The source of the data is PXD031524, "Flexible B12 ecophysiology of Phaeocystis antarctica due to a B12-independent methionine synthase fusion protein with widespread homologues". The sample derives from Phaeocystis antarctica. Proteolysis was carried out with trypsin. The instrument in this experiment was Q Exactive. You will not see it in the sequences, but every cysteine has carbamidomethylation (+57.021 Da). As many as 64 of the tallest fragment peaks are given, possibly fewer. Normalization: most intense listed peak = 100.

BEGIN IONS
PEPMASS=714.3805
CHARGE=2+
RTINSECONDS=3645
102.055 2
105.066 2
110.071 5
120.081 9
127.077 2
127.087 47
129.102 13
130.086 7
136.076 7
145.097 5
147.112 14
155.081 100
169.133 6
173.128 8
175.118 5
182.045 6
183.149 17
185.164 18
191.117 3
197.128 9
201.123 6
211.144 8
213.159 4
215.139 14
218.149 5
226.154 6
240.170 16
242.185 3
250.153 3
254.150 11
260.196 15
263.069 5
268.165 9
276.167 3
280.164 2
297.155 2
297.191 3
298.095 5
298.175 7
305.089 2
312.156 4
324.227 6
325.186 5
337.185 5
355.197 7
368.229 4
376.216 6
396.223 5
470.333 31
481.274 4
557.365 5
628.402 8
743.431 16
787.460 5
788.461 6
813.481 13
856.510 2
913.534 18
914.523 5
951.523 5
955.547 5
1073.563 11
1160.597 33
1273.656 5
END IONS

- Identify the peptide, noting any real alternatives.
  GPISCGIDASPILK - secure

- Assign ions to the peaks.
  127.087 a2, 129.102 y1-H2O, 130.086 y1-NH3, 147.112 y1, 155.081 b2, 173.128 internal-IS-CO, 183.149 internal-PI-CO, 201.123 internal-IS, 211.144 internal-PI, 240.170 a3, 242.185 y2-H2O, 250.153 b3-H2O, 260.196 y2, 268.165 b3, 280.164 internal-PIS-H2O, 298.175 internal-PIS, 305.089 internal-SCG, 324.227 internal-PIL, 337.185 b4-H2O, 355.197 b4, 470.333 y4, 557.365 y5, 628.402 y6, 743.431 y7, 856.510 y8, 913.534 y9, 1073.563 y10, 1160.597 y11

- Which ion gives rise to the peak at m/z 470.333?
  The identity of the m/z 470.333 peak is y4: the last 4 residues (PILK), charge 1+.

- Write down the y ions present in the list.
  y1, y2, y4, y5, y6, y7, y8, y9, y10 and y11.

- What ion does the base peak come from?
  The annotation at m/z 155.081 is b2, which stands for the first 2 residues (GP), charge 1+.

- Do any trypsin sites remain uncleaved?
  Missed cleavages: none.